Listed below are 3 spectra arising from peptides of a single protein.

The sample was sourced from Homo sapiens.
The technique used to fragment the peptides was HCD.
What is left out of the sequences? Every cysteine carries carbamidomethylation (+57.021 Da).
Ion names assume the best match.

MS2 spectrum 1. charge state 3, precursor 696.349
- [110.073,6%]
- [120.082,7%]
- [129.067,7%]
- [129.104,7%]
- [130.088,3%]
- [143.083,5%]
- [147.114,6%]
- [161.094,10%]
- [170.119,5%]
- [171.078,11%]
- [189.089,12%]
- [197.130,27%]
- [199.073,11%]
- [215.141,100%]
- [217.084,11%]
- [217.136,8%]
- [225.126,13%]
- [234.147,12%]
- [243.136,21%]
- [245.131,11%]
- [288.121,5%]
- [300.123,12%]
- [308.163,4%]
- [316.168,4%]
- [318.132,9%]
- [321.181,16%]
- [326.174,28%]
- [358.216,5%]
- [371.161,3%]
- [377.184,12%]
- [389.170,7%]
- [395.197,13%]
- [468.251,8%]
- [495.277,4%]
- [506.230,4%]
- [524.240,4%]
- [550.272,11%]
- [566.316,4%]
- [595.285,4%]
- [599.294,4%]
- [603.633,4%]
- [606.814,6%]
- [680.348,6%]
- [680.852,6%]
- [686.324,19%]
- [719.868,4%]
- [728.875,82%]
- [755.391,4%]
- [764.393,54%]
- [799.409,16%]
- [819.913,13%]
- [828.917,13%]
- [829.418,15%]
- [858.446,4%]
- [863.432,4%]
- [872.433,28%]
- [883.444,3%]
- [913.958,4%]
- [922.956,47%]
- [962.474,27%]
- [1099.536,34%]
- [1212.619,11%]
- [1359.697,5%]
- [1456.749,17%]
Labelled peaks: [(147.114, "y1 +K"), (234.147, "y2 +S"), (321.181, "y3 +S"), (161.094, "y3++"), (468.251, "y4 +F"), (599.294, "y5 +M"), (686.324, "y6 +S"), (799.409, "y7 +L"), (962.474, "y8 +Y"), (1099.536, "y9 +H"), (550.272, "y9++"), (1212.619, "y10 +L"), (606.814, "y10++"), (1359.697, "y11 +F"), (680.348, "y11++"), (1456.749, "y12 +P"), (728.875, "y12++"), (764.393, "y13++ +A"), (828.917, "y14++ +E"), (872.433, "y15++ +S"), (922.956, "y16++ +T"), (243.136, "b2 +EI"), (129.104, "y1-H2O"), (130.088, "y1-NH3"), (719.868, "y12-H2O++"), (755.391, "y13-H2O++"), (819.913, "y14-H2O++"), (863.432, "y15-H2O++"), (913.958, "y16-H2O++"), (225.126, "b2-H2O"), (326.174, "b3-H2O"), (215.141, "a2"), (171.078, "int(TS-H2O)"), (189.089, "int(TS)"), (199.073, "int(SE-H2O)"), (217.084, "int(SE)"), (217.136, "int(PF-CO)"), (245.131, "int(PF)"), (288.121, "int(SEA)"), (300.123, "int(TSE-H2O)"), (316.168, "int(APF)"), (318.132, "int(TSE)"), (358.216, "int(PFL)"), (389.170, "int(TSEA)"), (495.277, "int(PFLH)"), (110.073, "imm H"), (120.082, "imm F"), (680.852, "y11++ isotope"), (829.418, "y14++ isotope")]
Candidates:
* EITSEAPFLHYLSMFSSK 99%

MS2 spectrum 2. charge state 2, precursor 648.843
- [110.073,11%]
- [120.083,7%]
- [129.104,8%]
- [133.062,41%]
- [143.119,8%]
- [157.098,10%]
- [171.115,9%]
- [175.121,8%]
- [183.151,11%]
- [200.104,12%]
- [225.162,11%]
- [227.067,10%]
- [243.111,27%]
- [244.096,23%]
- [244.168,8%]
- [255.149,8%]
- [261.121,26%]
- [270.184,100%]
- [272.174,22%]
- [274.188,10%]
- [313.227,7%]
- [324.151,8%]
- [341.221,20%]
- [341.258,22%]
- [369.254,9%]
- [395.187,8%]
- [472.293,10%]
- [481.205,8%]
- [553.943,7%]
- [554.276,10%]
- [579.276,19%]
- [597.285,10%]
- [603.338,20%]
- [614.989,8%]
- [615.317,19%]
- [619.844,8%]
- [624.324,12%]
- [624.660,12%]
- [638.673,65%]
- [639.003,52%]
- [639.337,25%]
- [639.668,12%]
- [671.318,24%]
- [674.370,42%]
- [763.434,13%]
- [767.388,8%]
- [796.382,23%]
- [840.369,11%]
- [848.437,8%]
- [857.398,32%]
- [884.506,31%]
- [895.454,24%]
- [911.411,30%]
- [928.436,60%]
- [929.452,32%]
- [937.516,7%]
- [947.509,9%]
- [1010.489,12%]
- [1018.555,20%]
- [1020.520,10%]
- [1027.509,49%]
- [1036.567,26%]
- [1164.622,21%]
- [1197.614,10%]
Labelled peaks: [(133.062, "y1 +N"), (261.121, "y2 +Q"), (671.318, "y6"), (857.398, "y7 +W"), (928.436, "y8 +A"), (1027.509, "y9 +V"), (1197.614, "y11 +GI"), (157.098, "b2 +VG"), (270.184, "b3 +I"), (369.254, "b4 +V"), (763.434, "b7 +AWH"), (1036.567, "b10 +TTA"), (1164.622, "b11 +Q"), (243.111, "y2-H2O"), (244.096, "y2-NH3"), (840.369, "y7-NH3"), (911.411, "y8-NH3"), (1018.555, "b10-H2O"), (129.104, "a2"), (341.258, "a4"), (143.119, "int(GI-CO)"), (171.115, "int(GI)"), (200.104, "int(AQ)"), (324.151, "int(WH)"), (341.221, "int(GIVA)"), (395.187, "int(AWH)"), (110.073, "imm H")]
Candidates:
* VGIVAWHTTAQN 99%

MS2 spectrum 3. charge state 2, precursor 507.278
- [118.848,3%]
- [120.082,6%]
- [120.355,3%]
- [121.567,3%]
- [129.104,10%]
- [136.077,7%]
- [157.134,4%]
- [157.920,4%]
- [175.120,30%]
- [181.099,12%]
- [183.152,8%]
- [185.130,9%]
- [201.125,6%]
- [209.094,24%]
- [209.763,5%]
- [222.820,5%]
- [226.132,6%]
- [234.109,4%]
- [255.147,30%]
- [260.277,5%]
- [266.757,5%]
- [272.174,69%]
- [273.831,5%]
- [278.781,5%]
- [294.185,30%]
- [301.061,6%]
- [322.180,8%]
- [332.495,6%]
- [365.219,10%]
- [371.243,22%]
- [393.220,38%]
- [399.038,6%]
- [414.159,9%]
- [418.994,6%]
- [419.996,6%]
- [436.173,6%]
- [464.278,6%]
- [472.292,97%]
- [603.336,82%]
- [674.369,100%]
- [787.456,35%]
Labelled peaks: [(175.120, "y1 +R"), (272.174, "y2 +P"), (371.243, "y3 +V"), (472.292, "y4 +T"), (603.336, "y5 +M"), (674.369, "y6 +A"), (787.456, "y7 +I"), (255.147, "y2-NH3"), (209.094, "b2-H2O"), (322.180, "b3-H2O"), (393.220, "b4-H2O"), (157.134, "int(IA-CO)"), (185.130, "int(IA)"), (201.125, "int(TV)")]
Candidates:
* EPIAMTVPR 99%

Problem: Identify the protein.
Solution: Coronin-1A (CORO1A, P31146).

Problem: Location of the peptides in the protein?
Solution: VGIVAWHTTAQN (134-145), EITSEAPFLHYLSMFSSK (296-313), EPIAMTVPR (346-354).

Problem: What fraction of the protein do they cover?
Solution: That is 39 of 461 residues, so 8%.